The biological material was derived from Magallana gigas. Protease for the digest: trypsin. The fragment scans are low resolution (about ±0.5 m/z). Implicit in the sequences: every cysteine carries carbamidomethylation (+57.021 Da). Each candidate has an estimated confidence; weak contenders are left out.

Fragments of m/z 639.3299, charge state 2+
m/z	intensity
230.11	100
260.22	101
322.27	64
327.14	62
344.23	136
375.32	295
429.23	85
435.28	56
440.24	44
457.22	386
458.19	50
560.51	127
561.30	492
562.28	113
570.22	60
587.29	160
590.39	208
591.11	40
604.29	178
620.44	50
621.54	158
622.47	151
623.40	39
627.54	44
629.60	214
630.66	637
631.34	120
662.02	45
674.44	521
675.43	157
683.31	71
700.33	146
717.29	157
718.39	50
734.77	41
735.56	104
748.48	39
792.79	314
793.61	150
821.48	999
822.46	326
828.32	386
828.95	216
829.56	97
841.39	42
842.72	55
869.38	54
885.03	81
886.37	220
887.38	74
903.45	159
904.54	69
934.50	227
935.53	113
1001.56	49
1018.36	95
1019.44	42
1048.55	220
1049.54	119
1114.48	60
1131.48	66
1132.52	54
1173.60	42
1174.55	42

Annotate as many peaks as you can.
mz,ion
260.22,y2+
375.32,y3+
561.30,y4+
674.44,y5+
821.48,y6+
934.50,y7+
1048.55,y8+
230.11,b2+
344.23,b3+
457.22,b4+
604.29,b5+
717.29,b6+
903.45,b7+
1018.36,b8+
1131.48,b9+
327.14,b3-NH3+
440.24,b4-NH3+
587.29,b5-NH3+
700.33,b6-NH3+
886.37,b7-NH3+
1001.56,b8-NH3+
1114.48,b9-NH3+
429.23,a4+
630.66,prec-H2O++
458.19,b4+ M+1
562.28,y4+ M+1
675.43,y5+ M+1
718.39,b6+ M+1
822.46,y6+ M+1
887.38,b7-NH3+ M+1
904.54,b7+ M+1
935.53,y7+ M+1
1019.44,b8+ M+1
1049.54,y8+ M+1
1132.52,b9+ M+1

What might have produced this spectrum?
NDNLFLWDIK (very strong, 99%)